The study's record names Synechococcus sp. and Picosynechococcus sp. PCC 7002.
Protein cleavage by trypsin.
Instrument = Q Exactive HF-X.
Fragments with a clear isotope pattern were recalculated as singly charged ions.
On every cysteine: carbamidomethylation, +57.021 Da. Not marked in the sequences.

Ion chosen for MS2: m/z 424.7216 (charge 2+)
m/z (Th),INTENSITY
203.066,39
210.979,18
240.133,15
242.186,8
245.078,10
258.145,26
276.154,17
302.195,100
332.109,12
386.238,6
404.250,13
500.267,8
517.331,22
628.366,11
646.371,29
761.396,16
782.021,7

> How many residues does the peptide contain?
Residues: 7.

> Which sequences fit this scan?
SDELKEK (near certain, 99%)

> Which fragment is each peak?
mz,ion
203.066,b2
242.186,internal LK
245.078,internal DE
258.145,y2-H2O
276.154,y2
332.109,b3
386.238,y3-H2O
404.250,y3
500.267,internal ELKE
517.331,y4
628.366,y5-H2O
646.371,y5
761.396,y6

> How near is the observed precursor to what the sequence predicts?
The calculated value is m/z 424.7216, and the resulting error is -0.1 ppm.

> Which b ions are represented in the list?
b2 and b3.

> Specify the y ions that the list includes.
y2, y3, y4, y5 and y6.

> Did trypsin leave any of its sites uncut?
Yes, 1; the enzyme did not cut after K5.